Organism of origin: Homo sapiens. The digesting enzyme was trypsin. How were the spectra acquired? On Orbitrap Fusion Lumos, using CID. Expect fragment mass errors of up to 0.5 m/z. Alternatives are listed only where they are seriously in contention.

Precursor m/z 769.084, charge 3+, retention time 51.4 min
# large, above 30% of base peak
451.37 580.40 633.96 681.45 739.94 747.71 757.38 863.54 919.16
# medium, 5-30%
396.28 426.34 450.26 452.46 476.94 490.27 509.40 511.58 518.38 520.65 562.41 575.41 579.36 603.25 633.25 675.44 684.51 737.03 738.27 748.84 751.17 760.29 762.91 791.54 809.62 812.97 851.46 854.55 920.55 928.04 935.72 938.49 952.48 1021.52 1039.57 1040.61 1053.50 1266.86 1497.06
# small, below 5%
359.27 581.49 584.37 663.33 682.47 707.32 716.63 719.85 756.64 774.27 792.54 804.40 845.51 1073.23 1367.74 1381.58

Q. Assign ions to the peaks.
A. 451.37 [y_1 +K[+304.2071]], 580.40 [y_2 +E], 681.45 [y_3 +T], 809.62 [y_4 +Q], 938.49 [y_5 +E], 1039.57 [y_6 +T], 851.46 [b_6], 952.48 [b_7 +T], 1053.50 [b_8 +T], 584.37 [b_9(2+) +N], 1266.86 [b_10 +V], 633.96 [b_10(2+)], 1367.74 [b_11 +T], 684.51 [b_11(2+)], 812.97 [b_13(2+) +EQ], 863.54 [b_14(2+) +T], 928.04 [b_15(2+) +E], 562.41 [y_2-H2O], 791.54 [y_4-H2O], 920.55 [y_5-H2O], 1021.52 [y_6-H2O], 518.38 [b_8-H2O(2+)], 575.41 [b_9-H2O(2+)], 675.44 [b_11-H2O(2+)], 739.94 [b_12-H2O(2+)], 854.55 [b_14-H2O(2+)], 919.16 [b_15-H2O(2+)], 452.46 [y_1 13C], 581.49 [y_2 13C], 682.47 [y_3 13C], 1040.61 [y_6 13C]

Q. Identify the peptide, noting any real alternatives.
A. [+304.2071]-SSSTALTTNVTEQTEK[+304.2071] [99%]

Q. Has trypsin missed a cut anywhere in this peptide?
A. The peptide contains none.

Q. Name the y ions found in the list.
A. y1, y2, y3, y4, y5 and y6.